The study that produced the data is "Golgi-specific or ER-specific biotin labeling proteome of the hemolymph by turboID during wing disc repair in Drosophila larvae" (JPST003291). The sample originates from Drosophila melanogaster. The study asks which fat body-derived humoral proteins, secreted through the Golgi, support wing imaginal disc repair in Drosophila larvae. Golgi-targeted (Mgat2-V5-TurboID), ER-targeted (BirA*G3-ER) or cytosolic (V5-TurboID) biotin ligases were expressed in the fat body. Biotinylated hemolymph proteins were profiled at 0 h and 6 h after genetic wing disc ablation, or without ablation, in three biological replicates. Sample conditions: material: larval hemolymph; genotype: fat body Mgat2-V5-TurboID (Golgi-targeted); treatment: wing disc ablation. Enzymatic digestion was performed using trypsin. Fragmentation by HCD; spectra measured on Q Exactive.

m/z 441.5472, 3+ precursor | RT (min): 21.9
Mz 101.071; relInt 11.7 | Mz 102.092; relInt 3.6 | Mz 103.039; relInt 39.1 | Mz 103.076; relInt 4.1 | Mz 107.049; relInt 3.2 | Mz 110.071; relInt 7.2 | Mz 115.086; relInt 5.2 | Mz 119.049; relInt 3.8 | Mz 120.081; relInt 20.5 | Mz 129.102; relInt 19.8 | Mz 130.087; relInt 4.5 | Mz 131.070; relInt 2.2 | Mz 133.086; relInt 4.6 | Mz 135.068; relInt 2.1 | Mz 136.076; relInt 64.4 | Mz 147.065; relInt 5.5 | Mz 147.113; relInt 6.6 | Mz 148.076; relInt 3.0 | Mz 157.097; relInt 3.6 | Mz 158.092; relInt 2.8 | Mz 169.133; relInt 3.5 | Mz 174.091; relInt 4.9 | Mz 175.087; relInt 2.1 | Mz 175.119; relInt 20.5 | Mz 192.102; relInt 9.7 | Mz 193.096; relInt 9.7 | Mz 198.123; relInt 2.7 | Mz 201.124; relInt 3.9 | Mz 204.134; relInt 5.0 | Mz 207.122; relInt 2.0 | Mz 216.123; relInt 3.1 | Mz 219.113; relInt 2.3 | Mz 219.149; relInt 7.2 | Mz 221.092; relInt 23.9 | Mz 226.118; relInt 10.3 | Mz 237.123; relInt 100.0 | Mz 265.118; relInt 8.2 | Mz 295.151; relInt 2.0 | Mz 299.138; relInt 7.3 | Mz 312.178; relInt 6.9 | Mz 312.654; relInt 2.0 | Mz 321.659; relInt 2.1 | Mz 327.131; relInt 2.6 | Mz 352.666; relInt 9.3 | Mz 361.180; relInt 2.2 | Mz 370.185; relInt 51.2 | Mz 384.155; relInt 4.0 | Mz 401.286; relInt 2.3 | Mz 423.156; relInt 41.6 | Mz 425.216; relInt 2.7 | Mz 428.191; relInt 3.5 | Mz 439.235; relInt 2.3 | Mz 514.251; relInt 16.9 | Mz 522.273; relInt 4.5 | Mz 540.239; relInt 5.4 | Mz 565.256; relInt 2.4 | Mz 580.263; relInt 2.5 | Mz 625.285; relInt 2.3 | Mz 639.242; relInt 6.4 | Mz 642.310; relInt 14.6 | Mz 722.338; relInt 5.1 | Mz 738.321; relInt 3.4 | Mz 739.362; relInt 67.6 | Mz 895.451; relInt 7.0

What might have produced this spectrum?
TYYGVPQW[+15.9949]HR - 90%

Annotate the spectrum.
y1 (175.119), y2 (312.178), y3 (514.251), y4 (642.310), y4 2+ (321.659), y5 (739.362), y5 2+ (370.185), y7 (895.451), b2 (265.118), y1-NH3 (158.092), y2-NH3 (295.151), y4-NH3 (625.285), y5-NH3 (722.338), a2 (237.123), int. GV-CO (129.102), int. GV (157.097), int. YG-CO (193.096), int. PQ-CO (198.123), int. YG (221.092), int. PQ (226.118), int. YY-CO (299.138), int. YY (327.131), int. YYG (384.155), int. PQW[+15.9949] (428.191), imm Q (101.071), imm H (110.071), imm Y (136.076)

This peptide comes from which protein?
Larval serum protein 2 (Lsp2, Q24388), residues 301 to 310.

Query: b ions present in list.
b2.